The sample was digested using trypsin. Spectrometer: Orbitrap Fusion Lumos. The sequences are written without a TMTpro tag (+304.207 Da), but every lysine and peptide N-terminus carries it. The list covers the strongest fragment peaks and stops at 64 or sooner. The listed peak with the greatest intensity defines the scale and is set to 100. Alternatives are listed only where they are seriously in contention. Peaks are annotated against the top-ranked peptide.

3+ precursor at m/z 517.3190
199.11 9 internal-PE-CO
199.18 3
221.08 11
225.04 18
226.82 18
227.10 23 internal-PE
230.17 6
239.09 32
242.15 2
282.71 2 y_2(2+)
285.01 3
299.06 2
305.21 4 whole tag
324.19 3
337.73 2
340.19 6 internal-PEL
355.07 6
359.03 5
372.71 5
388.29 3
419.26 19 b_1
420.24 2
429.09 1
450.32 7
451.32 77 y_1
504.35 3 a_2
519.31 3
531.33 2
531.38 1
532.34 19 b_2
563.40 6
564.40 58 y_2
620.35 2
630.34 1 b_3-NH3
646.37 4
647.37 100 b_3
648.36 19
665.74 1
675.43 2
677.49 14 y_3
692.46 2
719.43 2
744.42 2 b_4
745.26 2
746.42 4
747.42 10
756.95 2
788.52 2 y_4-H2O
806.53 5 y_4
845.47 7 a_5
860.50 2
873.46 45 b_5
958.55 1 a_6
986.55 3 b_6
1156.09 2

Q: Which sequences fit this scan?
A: NLDPELLK
Assignment confidence: 99%
Next best: none found

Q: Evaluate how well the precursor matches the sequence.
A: Using the theoretical m/z of 517.3197, one obtains an error of -1.3 ppm.